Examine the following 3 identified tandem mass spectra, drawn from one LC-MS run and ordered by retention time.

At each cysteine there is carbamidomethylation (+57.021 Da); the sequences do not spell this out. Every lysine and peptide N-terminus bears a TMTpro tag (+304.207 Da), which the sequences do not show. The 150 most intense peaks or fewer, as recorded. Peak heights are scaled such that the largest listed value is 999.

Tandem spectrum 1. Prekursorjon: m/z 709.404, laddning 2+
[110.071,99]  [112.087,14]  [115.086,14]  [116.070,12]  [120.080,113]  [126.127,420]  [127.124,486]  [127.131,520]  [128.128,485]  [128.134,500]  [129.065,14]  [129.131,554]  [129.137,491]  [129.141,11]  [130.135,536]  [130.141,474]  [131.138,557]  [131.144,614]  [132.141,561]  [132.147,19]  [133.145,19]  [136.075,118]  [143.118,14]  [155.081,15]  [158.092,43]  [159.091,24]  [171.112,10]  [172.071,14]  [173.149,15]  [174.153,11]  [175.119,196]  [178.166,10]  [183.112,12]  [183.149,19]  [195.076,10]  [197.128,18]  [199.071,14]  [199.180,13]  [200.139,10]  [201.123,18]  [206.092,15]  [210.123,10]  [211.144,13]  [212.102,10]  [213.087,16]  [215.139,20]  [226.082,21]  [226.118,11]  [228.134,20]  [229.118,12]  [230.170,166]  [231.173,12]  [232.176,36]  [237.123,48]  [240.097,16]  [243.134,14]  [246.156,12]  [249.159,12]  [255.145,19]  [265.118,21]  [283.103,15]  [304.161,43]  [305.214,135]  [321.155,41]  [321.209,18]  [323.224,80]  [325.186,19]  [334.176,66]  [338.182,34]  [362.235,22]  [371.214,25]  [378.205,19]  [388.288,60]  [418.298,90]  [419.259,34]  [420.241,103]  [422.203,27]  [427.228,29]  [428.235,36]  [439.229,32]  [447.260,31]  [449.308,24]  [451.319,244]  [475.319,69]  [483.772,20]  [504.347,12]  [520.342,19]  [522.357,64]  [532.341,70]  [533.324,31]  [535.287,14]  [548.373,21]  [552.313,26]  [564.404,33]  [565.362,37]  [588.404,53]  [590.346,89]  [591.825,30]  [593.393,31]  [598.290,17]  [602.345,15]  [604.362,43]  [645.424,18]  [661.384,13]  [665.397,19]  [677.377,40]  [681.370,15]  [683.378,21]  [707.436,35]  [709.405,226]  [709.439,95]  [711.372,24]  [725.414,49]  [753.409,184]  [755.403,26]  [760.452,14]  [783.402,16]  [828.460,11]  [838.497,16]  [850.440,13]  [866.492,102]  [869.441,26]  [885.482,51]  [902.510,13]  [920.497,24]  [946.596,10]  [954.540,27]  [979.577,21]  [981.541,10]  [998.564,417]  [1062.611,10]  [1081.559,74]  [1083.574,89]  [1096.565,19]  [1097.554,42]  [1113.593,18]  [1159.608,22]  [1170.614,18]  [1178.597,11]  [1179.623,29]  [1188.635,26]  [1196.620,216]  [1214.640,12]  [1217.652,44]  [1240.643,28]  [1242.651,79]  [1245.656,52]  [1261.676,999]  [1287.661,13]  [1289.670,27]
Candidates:
* DLGYIITYR 99%
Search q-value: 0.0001; Protein's organism: Mus musculus
Explained peaks: 131.144 is tag reporter, 132.141 is tag reporter, 131.138 is tag reporter, 129.131 is tag reporter, 130.135 is tag reporter, 127.131 is tag reporter, 128.134 is tag reporter, 129.137 is tag reporter, 127.124 is tag reporter, 128.128 is tag reporter, 130.141 is tag reporter, 126.127 is tag reporter, 998.564 is y8, 709.405 is precursor++, 175.119 is y1, 753.409 is b4, 305.214 is whole tag, 136.075 is imm Y, 420.241 is b1, 866.492 is b5, 590.346 is b3, 334.176 is LGY internal, 885.482 is y7, 725.414 is a4, 158.092 is y1-NH3, 321.155 is y2-NH3, 338.182 is y2, 439.229 is y3, 447.260 is LGYI internal, 533.324 is b2, 422.203 is y3-NH3, 552.313 is y4, 979.577 is b6, 132.147 is tag reporter, 665.397 is y5, 133.145 is tag reporter, 838.497 is a5, 112.087 is imm R-NH3, 535.287 is y4-NH3, 828.460 is y6, 129.141 is tag reporter, 981.541 is y8-NH3, 1062.611 is b7-H2O

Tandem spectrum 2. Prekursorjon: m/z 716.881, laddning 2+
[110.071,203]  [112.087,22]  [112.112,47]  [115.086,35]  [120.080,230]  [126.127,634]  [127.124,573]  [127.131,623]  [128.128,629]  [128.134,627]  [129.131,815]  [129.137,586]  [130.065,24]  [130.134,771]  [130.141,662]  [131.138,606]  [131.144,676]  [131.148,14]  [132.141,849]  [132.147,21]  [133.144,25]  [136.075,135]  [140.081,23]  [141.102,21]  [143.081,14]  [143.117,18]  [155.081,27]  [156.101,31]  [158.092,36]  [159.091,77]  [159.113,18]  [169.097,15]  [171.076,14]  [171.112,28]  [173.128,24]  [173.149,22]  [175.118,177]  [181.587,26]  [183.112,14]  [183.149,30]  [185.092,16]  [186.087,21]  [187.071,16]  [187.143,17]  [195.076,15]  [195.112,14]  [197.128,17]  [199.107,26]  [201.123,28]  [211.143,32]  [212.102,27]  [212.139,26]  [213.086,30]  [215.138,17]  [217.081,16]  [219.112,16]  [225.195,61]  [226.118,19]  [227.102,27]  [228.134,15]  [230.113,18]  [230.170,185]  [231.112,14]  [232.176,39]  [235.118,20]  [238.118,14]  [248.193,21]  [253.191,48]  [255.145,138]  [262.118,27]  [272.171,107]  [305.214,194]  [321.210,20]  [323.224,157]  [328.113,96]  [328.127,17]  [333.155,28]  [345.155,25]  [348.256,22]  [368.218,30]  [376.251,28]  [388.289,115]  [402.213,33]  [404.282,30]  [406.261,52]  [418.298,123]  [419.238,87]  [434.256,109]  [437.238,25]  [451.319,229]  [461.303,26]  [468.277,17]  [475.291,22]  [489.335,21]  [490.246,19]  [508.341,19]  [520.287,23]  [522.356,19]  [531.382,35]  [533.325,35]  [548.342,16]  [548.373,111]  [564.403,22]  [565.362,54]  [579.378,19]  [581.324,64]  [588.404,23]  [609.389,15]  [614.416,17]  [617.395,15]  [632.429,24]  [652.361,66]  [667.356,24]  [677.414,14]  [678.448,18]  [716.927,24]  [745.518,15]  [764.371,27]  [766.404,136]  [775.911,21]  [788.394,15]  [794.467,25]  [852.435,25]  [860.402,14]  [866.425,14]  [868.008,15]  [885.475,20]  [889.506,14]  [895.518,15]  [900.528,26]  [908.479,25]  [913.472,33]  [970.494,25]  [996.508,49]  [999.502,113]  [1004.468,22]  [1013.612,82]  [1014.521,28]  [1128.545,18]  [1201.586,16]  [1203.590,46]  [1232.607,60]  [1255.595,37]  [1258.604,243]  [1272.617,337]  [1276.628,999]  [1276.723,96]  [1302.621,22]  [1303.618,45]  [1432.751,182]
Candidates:
* EFANFTFPR 99%
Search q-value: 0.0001; Protein's organism: Mus musculus
Explained peaks: 132.141 is tag reporter, 129.131 is tag reporter, 130.134 is tag reporter, 131.144 is tag reporter, 130.141 is tag reporter, 126.127 is tag reporter, 128.128 is tag reporter, 128.134 is tag reporter, 127.131 is tag reporter, 131.138 is tag reporter, 129.137 is tag reporter, 127.124 is tag reporter, 120.080 is imm F, 305.214 is whole tag, 1432.751 is precursor, 175.118 is y1, 255.145 is y2-NH3, 766.404 is b4, 999.502 is y8, 434.256 is b1, 272.171 is y2, 419.238 is y3, 652.361 is b3, 581.324 is b2, 406.261 is a1, 996.508 is b6-H2O, 158.092 is y1-NH3, 402.213 is y3-NH3, 913.472 is b5, 333.155 is FAN internal, 1014.521 is b6, 764.371 is y6-NH3, 852.435 is y7, 133.144 is tag reporter, 667.356 is y5, 520.287 is y4, 112.087 is imm R-NH3, 132.147 is tag reporter, 885.475 is a5, 131.148 is tag reporter

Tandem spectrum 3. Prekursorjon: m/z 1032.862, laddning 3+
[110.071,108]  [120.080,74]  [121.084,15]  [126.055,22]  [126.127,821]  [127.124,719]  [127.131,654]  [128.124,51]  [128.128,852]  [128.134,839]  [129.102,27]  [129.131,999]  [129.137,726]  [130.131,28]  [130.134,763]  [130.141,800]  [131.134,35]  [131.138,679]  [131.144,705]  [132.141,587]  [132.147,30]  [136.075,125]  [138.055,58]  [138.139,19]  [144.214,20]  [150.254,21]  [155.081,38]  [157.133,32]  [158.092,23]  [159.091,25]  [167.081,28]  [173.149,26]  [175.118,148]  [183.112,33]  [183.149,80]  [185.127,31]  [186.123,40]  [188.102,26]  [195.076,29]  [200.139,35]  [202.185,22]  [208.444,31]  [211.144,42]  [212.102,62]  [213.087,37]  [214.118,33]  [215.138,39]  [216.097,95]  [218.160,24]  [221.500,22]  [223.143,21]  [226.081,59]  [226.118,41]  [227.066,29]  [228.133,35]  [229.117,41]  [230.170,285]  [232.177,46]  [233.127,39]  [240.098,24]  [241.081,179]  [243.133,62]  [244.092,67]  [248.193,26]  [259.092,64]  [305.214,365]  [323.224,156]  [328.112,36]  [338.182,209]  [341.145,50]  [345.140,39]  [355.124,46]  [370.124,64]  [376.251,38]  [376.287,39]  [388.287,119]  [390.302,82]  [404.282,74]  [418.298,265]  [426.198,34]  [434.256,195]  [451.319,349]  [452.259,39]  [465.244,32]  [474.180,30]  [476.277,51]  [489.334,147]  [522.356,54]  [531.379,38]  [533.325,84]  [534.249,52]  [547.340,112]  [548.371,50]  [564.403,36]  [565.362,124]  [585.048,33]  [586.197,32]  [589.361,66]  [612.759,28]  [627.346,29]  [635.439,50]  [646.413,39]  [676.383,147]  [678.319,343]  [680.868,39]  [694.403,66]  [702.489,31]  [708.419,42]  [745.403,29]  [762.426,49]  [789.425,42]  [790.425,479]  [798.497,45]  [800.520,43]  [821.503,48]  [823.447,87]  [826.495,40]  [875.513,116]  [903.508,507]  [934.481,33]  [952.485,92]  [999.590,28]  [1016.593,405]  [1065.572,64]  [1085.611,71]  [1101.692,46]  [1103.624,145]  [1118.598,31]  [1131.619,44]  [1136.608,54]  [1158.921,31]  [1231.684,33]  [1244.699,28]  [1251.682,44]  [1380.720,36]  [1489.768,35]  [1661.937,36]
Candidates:
* ELENLLSQEEEENVALEEENK 99%
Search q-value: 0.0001; Protein's organism: Mus musculus
Explained peaks: 129.131 is tag reporter, 128.128 is tag reporter, 128.134 is tag reporter, 126.127 is tag reporter, 130.141 is tag reporter, 130.134 is tag reporter, 129.137 is tag reporter, 127.124 is tag reporter, 131.144 is tag reporter, 131.138 is tag reporter, 127.131 is tag reporter, 132.141 is tag reporter, 903.508 is b5, 790.425 is b4, 1016.593 is b6, 305.214 is whole tag, 451.319 is y1, 434.256 is b1, 676.383 is b3, 1103.624 is b7, 565.362 is y2, 875.513 is a5, 547.340 is b2, 952.485 is y5, 823.447 is y4, 1085.611 is b7-H2O, 694.403 is y3, 1065.572 is y6, 1136.608 is y7, 128.124 is tag reporter, 762.426 is a4, 345.140 is SQE internal, 131.134 is tag reporter, 1489.768 is b10, 934.481 is y5-H2O, 1231.684 is b8, 1118.598 is y7-H2O, 474.180 is SQEE internal, 132.147 is tag reporter, 130.131 is tag reporter

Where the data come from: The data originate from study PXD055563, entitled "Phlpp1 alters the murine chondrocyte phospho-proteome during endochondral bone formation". The sample material stems from Mus musculus. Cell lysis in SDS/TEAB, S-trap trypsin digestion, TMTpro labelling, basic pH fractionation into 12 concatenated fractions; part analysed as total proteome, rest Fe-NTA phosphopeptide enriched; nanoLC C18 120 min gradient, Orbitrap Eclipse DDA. Sample conditions: material: chondrocytes; extract: total protein (unenriched); fraction: 10. Cleavage enzyme: trypsin.